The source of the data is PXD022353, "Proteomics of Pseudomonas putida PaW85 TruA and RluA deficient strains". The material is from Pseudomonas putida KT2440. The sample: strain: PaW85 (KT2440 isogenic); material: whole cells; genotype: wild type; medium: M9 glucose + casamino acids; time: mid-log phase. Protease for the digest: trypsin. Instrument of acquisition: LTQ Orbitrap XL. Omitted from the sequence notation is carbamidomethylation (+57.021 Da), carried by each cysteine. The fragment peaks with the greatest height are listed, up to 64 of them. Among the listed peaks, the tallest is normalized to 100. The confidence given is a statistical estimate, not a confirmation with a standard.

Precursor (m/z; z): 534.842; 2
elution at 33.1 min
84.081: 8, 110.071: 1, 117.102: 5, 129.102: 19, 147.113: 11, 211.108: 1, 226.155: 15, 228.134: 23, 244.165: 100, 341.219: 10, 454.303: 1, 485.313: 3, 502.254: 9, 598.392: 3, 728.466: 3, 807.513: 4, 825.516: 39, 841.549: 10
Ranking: {"VQIIKKDPK": 0.99}
Modified residues: none
Theoretical neutral mass: 1067.6703 Da
Share of listed intensity explained: 93%
Backbone bonds with an ion: 6 of 8
Protein: Probable malate:quinone oxidoreductase 1 (mqo1, Q88PU7)
Location: 396-404
Species: Pseudomonas putida
Order not fixed by the main ion series: K5-D7
Annotation: 84.081 = imm. K-NH3, 129.102 = y1-H2O, 147.113 = y1, 211.108 = b2-NH3, 226.155 = y2-H2O, 228.134 = b2, 244.165 = y2, 341.219 = b3, 454.303 = b4, 485.313 = y8++, 728.466 = y6, 807.513 = b7-H2O, 825.516 = b7, 841.549 = y7